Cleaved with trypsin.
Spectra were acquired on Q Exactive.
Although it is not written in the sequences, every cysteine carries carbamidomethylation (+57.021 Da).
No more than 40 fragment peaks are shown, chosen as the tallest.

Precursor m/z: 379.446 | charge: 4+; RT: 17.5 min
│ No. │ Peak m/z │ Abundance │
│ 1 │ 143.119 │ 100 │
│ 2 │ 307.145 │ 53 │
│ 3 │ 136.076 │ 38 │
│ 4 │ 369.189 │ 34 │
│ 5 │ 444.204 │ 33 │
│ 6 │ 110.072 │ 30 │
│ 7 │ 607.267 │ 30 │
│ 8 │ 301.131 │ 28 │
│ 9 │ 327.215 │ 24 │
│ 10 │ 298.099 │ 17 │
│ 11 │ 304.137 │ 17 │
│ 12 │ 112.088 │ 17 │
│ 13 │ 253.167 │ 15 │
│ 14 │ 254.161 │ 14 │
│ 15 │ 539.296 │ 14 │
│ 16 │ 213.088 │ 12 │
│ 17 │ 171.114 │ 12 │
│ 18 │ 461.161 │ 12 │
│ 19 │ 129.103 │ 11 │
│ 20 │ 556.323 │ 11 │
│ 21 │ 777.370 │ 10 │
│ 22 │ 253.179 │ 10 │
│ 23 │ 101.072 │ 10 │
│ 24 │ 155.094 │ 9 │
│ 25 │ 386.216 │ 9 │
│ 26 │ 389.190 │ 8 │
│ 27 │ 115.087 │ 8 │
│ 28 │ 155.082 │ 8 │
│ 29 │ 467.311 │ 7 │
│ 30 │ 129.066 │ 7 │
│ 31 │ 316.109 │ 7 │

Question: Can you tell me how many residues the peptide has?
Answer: 13 residues long.

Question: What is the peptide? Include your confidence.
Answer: GLRPDQAGIYHCK (confident, 99%)

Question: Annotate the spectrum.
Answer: 307.15 is y2, 444.20 is y3, 607.27 is y4, 304.14 is y4^2, 777.37 is y6, 389.19 is y6^2, 171.11 is b2, 327.22 is b3, 539.30 is b5, 129.10 is y1-H2O, 143.12 is a2, 129.07 is int. AG, 213.09 is int. PD, 254.16 is int. RP, 298.10 is int. HC, 301.13 is int. YH, 369.19 is int. RPD, 461.16 is int. YHC, 101.07 is imm Q, 110.07 is imm H, 112.09 is imm R-NH3, 136.08 is imm Y

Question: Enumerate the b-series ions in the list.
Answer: b2, b3 and b5.

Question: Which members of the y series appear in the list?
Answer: y2, y3, y4 and y6.

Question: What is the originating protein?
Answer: Cartilage intermediate layer protein 2 (CILP2, Q8IUL8), residues 348 to 360.